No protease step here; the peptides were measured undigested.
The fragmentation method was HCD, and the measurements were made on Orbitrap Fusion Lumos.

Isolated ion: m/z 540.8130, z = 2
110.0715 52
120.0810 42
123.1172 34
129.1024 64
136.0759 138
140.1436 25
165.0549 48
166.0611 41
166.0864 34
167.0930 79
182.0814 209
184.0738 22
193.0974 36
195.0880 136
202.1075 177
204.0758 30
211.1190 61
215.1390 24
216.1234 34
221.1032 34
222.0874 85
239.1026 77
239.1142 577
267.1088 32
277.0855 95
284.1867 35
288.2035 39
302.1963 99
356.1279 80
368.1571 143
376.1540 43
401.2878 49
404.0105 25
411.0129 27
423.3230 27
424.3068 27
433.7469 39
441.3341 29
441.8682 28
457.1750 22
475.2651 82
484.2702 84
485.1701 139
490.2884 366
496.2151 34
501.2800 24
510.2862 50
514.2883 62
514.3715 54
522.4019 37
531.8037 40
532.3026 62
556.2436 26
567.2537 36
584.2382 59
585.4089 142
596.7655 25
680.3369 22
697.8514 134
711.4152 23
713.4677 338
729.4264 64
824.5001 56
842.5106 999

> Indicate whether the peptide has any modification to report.
No, nothing to report.

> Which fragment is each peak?
immonium H 110.0715, a2 211.1190, b2-18 221.1032, b2 239.1142, internal-HE 267.1088, y2 288.2035, b3 368.1571, y3 401.2878, b8^2 475.2651, y8^2 490.2884, b4 496.2151, y4 514.3715, parent-18^2 531.8037, parent-17^2 532.3026, b5 567.2537, y5 585.4089, b6 680.3369, y6 713.4677, y7-18 824.5001, y7 842.5106

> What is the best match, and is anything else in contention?
THEQAILRL
Confidence in the match: 99%
Runners-up: none in contention

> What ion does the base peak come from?
The peak at m/z 842.5106 comes from y7, that is, the last 7 residues (EQAILRL), charge 1+.

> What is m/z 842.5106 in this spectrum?
You are looking at y7 at m/z 842.5106, which corresponds to the last 7 residues (EQAILRL), charge 1+.

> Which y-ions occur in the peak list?
y2, y3, y4, y5, y6, y7 and y8.